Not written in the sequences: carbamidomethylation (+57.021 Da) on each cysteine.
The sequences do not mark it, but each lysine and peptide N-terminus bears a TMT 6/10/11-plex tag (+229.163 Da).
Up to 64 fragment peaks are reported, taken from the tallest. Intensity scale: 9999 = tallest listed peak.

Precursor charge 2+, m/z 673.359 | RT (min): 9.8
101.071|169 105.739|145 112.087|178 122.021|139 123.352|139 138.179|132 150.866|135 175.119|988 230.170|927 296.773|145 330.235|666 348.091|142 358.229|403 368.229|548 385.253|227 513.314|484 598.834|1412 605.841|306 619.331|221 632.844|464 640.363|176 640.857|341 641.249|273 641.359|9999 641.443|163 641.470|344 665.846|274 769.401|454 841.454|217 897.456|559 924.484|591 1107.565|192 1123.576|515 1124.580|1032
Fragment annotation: 175.119 = y1 +R | 385.253 = y3 +PL | 513.314 = y4 +Q | 841.454 = y7 +AQE | 358.229 = b1 +Q | 368.229 = y3-NH3 | 640.363 = b4-CH4SO | 769.401 = b5-CH4SO | 330.235 = a1 | 641.359 = prec-CH4SO 2+ | 101.071 = imm(Q) | 112.087 = imm(R-NH3) | 230.170 = intact tag
Best match: QM(ox)AQEQPLR
Reliability: secure
Modified residues: oxidation on M2
Molecular formula: C53[13C]4H97N16[15N]O18S
Monoisotopic mass: 1344.7023 Da
Intensity explained: 67%
Bonds covered: 5 of 8
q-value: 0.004
Observed mass: 1344.703 Da

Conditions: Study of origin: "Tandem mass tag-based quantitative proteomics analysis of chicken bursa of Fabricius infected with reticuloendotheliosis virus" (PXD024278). The specimen is from Gallus gallus. Proteolytic enzyme: trypsin. Spectra from Q Exactive Plus, fragmentation method HCD.